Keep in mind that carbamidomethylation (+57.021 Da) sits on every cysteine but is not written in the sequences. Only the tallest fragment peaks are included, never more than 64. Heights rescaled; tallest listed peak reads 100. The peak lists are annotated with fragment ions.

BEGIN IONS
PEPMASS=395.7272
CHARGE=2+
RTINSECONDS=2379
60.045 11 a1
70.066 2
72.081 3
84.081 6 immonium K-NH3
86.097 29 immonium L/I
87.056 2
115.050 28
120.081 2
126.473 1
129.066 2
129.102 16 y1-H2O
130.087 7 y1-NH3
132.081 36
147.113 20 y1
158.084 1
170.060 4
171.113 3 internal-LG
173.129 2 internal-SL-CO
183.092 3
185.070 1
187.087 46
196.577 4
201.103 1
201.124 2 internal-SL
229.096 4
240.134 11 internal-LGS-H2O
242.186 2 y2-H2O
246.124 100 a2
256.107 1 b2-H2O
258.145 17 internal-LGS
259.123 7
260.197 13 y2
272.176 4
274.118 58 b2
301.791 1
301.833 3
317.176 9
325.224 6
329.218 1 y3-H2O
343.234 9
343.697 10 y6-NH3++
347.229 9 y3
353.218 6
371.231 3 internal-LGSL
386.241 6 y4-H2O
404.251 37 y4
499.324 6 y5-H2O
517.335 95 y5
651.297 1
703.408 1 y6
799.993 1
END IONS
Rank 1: SWLGSLK (confidence 99%)
Calculated mass: 789.4385 Da | Precursor mass error: +1.7 ppm | Bond coverage: 6 of 6 | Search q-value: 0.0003

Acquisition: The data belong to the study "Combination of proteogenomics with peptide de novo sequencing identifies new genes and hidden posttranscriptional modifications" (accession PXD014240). Sample source (organism): Sordaria macrospora. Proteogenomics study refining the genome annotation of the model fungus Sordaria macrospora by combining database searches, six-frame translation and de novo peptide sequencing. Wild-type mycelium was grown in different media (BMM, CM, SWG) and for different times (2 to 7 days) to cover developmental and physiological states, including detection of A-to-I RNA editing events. Recorded for this sample: strain: R19027 (wild type); genotype: wild type; genome: PRJNA391581; material: mycelium; time: 7 days; medium: BMM liquid medium; method: trypsin digestion, pH 8. The digestion used trypsin.